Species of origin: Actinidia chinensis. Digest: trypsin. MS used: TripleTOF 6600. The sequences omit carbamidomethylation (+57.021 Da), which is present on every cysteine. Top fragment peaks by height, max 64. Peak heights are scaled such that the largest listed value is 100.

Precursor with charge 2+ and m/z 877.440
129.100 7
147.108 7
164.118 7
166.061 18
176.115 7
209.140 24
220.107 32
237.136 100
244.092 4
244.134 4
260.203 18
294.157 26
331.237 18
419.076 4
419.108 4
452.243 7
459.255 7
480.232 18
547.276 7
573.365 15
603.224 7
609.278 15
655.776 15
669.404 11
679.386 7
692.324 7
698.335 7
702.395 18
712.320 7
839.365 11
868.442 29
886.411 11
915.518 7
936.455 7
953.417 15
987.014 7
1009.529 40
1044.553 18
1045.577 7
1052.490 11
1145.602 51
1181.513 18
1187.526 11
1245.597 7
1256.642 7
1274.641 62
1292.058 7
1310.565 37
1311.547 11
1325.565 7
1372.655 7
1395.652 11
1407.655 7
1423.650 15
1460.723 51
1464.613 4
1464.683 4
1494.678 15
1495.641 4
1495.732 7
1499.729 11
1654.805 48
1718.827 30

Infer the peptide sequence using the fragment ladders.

Precursor neutral mass is 1752.865 Da (m/z 877.440, charge state 2+).

y ladder (C-terminus first), start = water + proton (19.018):
y? 331.237: +312.219 = possibly R + R
y? 573.365: +242.128 = a gap that could be E + L/I, or K + N
y? 702.395: +129.030 = E
y? 915.518: +213.123 = a gap that could be G + R, or N + V
y? 1044.553: +129.035 = E
y? 1145.602: +101.049 = T
y? 1274.641: +129.039 = E
y? 1460.723: +186.082 = W
y? 1654.805: +194.082 = a gap that could be G + H
MH+ - last y ion: 99.07 = V

b ladder as read from the N-terminus, with a proton (1.007) as the base:
b2 237.136: +236.129 = a gap that could be H + V
b3 294.157: +57.021 = G
b4 480.232: +186.075 = W
b5 609.278: +129.046 = E
b7 839.365: +230.087 = a gap that could be E + T
b8 953.417: +114.052 = N
b9 1052.490: +99.073 = V
b10 1181.513: +129.023 = E
b11 1310.565: +129.052 = E
b12 1423.650: +113.085 = L/I
b13 1494.678: +71.028 = A
Last b ion to MH+ minus water: 241.18 = a gap that could be K + L/I

Between the cleavages of b 237.136 and y 1654.805, by the precursor mass: 137.06 = H

So far the sequence reads VHGWETENVEELA<241.18>, with masses in place of the unread parts. I and L are not distinguished.

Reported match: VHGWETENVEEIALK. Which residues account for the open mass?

241.18: LK, 241.179 by calculation
Peptide mass: 1752.868 Da (calculated).

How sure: very strong
What each peak is:
| m/z | ion |
|---|---|
| 237.14 | b2 |
| 1274.64 | y11 |
| 1145.60 | y10 |
| 1460.72 | y12 |
| 1654.81 | y14 |
| 1310.57 | b11 |
| 868.44 | p-H2O++ |
| 294.16 | b3 |
| 209.14 | a2 |
| 331.24 | y3 |
| 480.23 | b4 |
| 702.40 | y6 |
| 1044.55 | y9 |
| 1181.51 | b10 |
| 609.28 | b5 |
| 573.37 | y5 |
| 655.78 | b11++ |
| 953.42 | b8 |
| 1423.65 | b12 |
| 1494.68 | b13 |
| 839.37 | b7 |
| 1499.73 | y13-H2O |
| 1052.49 | b9 |
| 1395.65 | a12 |
| 452.24 | a4 |
| 692.32 | b6-H2O |
| 712.32 | b12++ |
| 915.52 | y8 |
| 1256.64 | y11-H2O |
| 244.09 | EN internal |